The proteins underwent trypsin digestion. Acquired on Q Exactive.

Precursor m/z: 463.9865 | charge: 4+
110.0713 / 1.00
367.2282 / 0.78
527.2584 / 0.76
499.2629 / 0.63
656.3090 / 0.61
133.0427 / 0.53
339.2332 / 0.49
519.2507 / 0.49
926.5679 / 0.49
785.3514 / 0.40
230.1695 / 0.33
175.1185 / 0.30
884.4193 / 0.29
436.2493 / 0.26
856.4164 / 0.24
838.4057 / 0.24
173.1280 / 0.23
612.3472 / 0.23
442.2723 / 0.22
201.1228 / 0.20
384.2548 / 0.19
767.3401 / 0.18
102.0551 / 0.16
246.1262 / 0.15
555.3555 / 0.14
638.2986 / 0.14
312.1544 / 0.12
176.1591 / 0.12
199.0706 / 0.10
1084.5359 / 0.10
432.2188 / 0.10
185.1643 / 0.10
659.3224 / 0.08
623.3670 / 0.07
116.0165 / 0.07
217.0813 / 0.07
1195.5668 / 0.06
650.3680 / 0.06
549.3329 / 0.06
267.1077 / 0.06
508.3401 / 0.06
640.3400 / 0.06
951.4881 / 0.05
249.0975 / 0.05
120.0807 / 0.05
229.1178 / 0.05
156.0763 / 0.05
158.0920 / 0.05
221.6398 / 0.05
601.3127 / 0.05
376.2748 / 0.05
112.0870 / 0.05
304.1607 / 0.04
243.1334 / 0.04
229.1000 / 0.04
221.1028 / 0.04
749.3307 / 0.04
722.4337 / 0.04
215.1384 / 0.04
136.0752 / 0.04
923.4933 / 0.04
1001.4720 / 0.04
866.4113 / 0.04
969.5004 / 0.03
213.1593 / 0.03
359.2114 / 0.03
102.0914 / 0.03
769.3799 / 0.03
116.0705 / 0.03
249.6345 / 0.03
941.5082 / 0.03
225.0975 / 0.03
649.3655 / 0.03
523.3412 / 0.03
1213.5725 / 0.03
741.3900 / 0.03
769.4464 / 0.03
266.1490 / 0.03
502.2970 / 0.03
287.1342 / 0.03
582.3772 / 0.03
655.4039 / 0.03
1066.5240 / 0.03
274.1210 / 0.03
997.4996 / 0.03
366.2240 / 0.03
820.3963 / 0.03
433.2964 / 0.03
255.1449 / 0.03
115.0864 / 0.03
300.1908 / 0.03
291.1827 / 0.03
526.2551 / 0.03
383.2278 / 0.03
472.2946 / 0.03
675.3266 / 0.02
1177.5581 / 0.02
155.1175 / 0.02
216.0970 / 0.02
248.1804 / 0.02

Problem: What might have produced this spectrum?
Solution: [+229.1629]-HC[+57.0215]LESLVEHSQER (near certain)

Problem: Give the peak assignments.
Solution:
110.07 → Imm-H
367.23 → b(1)
527.26 → b(2)
656.31 → y(5)
133.04 → Imm-C(cam)
339.23 → a(1)
519.25 → y(4)
785.35 → y(6)
230.17 → cleaved tag
175.12 → y(1)
884.42 → y(7)
856.42 → b(5)
838.41 → b(5)-H2O
173.13 → internal SL-CO
612.35 → a(3)
201.12 → internal SL
767.34 → y(6)-H2O
102.06 → Imm-E
246.13 → internal C[+57.0215]L-CO
638.30 → y(5)-H2O
199.07 → internal ES-H2O
1084.54 → y(9)
432.22 → y(3)
185.16 → internal LV-CO
217.08 → internal ES
1195.57 → y(10)-H2O
267.11 → internal EH
640.34 → b(3)
951.49 → b(6)-H2O
249.10 → internal EH-H2O
229.12 → internal VE
158.09 → y(1)-NH3
112.09 → Imm-R-NH3
304.16 → y(2)
243.13 → internal LE
215.14 → internal LE-CO
866.41 → y(7)-H2O
969.50 → b(6)
213.16 → internal LV
769.38 → b(4)
941.51 → a(6)
225.10 → internal HS
1213.57 → y(10)
741.39 → a(4)
287.13 → y(2)-NH3
1066.52 → y(9)-H2O
274.12 → internal C[+57.0215]L
997.50 → y(8)
300.19 → internal SLV
216.10 → internal SQ